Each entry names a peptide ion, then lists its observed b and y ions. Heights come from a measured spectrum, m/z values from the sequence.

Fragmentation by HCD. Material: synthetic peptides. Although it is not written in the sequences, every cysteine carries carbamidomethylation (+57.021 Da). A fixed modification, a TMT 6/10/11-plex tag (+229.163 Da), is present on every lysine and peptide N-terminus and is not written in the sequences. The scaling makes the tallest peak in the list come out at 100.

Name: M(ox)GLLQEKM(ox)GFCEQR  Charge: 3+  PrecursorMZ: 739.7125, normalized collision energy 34
175.12	52	y1
303.18	100	y2
377.21	10	b1
432.22	5	y3
547.31	10	b3
592.25	5	y4
637.88	14	b7++
650.82	14	y8++
660.40	10	b4
779.37	5	y10++
796.34	14	y6
917.50	5	b6
920.97	19	y13++

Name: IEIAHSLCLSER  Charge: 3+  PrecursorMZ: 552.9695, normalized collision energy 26
175.12	19	y1
304.16	2	y2
343.25	2	b1
391.19	11	y3
397.24	65	b5++
432.72	2	y7++
440.76	65	b6++
472.30	14	b2
497.30	12	b7++
501.25	38	y8++
536.76	3	y9++
577.32	20	b8++
585.38	20	b3
593.31	5	y10++
633.86	6	b9++
656.42	100	b4
664.31	55	y5
677.37	3	b10++
741.89	9	b11++
777.39	50	y6
793.48	8	b5
864.42	91	y7
1001.48	7	y8
1072.52	2	y9

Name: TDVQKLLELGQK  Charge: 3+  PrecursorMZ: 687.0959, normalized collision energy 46
331.22	14	b1
376.28	39	y1
446.24	100	b2
504.33	12	y2
515.33	5	y7++
515.82	36	b5++
545.31	27	b3
561.36	44	y3
572.36	26	b6++
628.90	13	b7++
673.37	33	b4
674.44	28	y4
693.42	19	b8++
749.97	2	b9++
757.99	2	y9++
778.48	3	b10++
803.48	19	y5
807.52	3	y10++
916.57	18	y6
1029.65	12	y7
1030.63	10	b5
1143.71	4	b6
1256.80	3	b7
1385.84	2	b8
1555.95	1	b10

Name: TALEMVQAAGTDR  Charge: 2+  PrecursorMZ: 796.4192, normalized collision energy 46
175.12	86	y1
290.15	7	y2
331.22	50	b1
391.19	4	y3
402.26	50	b2
448.22	8	y4
515.34	35	b3
519.25	8	y5
590.29	8	y6
644.38	100	b4
718.35	4	y7
775.42	53	b5
817.42	6	y8
874.49	12	b6
948.46	9	y9
1002.55	3	b7
1190.58	3	y11
1261.62	3	y12

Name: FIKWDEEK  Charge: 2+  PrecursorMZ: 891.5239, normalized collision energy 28
376.28	58	y1
377.24	38	b1
490.32	28	b2
574.85	29	b5++
634.36	100	y3
646.87	19	y6++
703.41	27	y7++
703.89	28	b7++
749.39	24	y4
935.47	31	y5
1033.66	5	b4
1148.69	49	b5
1277.73	14	b6
1405.81	13	y7
1406.77	18	b7

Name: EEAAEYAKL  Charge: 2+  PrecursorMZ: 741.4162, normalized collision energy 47
132.10	4	y1
359.21	71	b1
488.26	100	b2
489.36	23	y2
559.29	68	b3
560.40	15	y3
630.33	59	b4
723.46	11	y4
759.37	70	b5
852.50	4	y5
922.44	18	b6
993.47	9	b7
1123.62	5	y8

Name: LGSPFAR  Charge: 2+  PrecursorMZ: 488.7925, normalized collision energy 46
175.12	84	y1
246.16	7	y2
343.25	17	b1
393.22	2	y3
400.28	25	b2
487.31	100	b3
490.28	13	y4
577.31	3	y5
584.36	2	b4
634.33	13	y6
731.43	9	b5

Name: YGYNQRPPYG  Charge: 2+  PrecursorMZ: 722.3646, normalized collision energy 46
239.10	21	y2
336.16	73	y3
393.23	25	b1
433.21	100	y4
450.26	58	b2
589.31	5	y5
613.32	40	b3
717.37	4	y6
727.36	35	b4
831.41	3	y7
855.42	20	b5
994.47	8	y8
1051.50	6	y9

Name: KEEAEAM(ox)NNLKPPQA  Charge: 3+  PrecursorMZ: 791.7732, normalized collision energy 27
218.11	1	y2
315.17	7	y3
358.74	2	b2++
412.22	100	y4
423.26	4	b3++
458.78	2	b4++
523.30	9	b5++
558.82	8	b6++
632.34	9	b7++
689.36	6	b8++
746.38	15	b9++
769.48	16	y5
802.92	12	b10++
882.56	4	y6
981.55	46	b11++
996.60	2	y7
1045.59	2	b5
1110.65	2	y8
1116.63	1	b6

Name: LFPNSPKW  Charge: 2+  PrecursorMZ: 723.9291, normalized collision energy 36
205.10	6	y1
343.25	81	b1
490.32	66	b2
552.81	3	y7++
562.36	7	y2
621.88	18	b7++
659.41	59	y3
701.42	15	b4
746.44	27	y4
788.45	16	b5
860.48	16	y5
957.54	100	y6
1104.60	44	y7